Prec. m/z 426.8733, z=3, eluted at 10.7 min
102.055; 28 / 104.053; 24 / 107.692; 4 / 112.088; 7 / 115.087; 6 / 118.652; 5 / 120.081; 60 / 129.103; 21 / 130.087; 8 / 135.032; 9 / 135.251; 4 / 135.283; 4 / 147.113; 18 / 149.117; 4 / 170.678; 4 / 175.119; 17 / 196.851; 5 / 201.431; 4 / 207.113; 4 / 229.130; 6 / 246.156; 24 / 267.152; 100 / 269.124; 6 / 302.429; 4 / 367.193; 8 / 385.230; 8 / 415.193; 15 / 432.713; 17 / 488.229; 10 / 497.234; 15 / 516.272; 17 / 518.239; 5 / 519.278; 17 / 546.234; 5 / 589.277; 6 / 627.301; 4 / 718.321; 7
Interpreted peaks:
102.055 a1
104.053 imm(M)
112.088 imm(R-17)
175.119 y1
229.130 y2-17
246.156 y2
267.152 y4^2
269.124 b2-17
367.193 y6^2
385.230 y3-17
415.193 b3
432.713 y7^2
488.229 y8-18^2
497.234 y8^2
516.272 y4-17
518.239 a4
546.234 b4
Top hit: EREMAEMRAR, near certain, 99%
PTMs: none; Monoisotopic mass: 1277.5969 Da; Error: +0.9 ppm; Matched intensity: 61%; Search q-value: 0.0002; Protein match: Prelamin-A/C (Lmna, P48678); Organism: Mus musculus

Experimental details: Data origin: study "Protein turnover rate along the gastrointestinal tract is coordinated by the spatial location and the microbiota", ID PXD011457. In terms of species, the sample is from Mus musculus. The sample: treatment: germ-free. Peptides were produced with trypsin as the protease. Fragment ions were generated by HCD.